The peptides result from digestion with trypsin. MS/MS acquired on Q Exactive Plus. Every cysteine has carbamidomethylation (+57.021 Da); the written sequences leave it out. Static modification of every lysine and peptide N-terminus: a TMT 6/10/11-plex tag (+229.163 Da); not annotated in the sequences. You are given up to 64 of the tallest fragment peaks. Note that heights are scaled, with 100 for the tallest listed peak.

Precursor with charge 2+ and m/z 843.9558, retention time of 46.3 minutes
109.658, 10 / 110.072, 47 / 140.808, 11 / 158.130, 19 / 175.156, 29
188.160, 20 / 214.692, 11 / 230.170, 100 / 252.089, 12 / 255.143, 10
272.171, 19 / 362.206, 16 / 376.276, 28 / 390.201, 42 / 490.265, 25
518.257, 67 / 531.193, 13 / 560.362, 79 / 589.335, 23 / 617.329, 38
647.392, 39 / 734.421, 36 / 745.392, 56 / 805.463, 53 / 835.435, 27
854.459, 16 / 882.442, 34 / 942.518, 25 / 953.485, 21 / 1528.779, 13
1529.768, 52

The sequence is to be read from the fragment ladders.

The precursor has m/z 843.9558 and charge 2+, which gives a neutral mass of 1685.897 Da.

Take water plus a proton (19.018) as the start and read the y series from the C-terminus:
y1 376.276: +357.258 = K(+229.16)
y3 560.362: +184.086 = a gap that may be P + S (this step gives no order)
y4 647.392: +87.030 = S
y5 734.421: +87.029 = S
y6 805.463: +71.042 = A
y7 942.518: +137.055 = H
MH+ minus the last y ion: 744.39 = residues not identified by this step

The b ladder begins at 1.007 (a proton) and is read from the N-terminus:
b1 390.201: +389.194 = C(+57.02) with the terminal +229.16
b2 518.257: +128.056 = Q
b3 617.329: +99.072 = V
b4 745.392: +128.063 = Q
b5 882.442: +137.050 = H
b6 953.485: +71.043 = A

Result: CQVQHASS[184.086]K, incomplete where a mass is shown.

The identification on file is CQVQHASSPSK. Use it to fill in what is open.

PS weighs 184.085, for the gap of 184.086.
Peptide mass: 1685.892 Da (calculated).

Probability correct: 99%
Labelled peaks: 110.072 is imm H, 230.170 is intact tag, 362.206 is a(1)+, 376.276 is y(1)+, 390.201 is b(1)+, 490.265 is a(2)+, 518.257 is b(2)+, 560.362 is y(3)+, 589.335 is a(3)+, 617.329 is b(3)+, 647.392 is y(4)+, 734.421 is y(5)+, 745.392 is b(4)+, 805.463 is y(6)+, 835.435 is prec-NH3++, 882.442 is b(5)+, 942.518 is y(7)+, 953.485 is b(6)+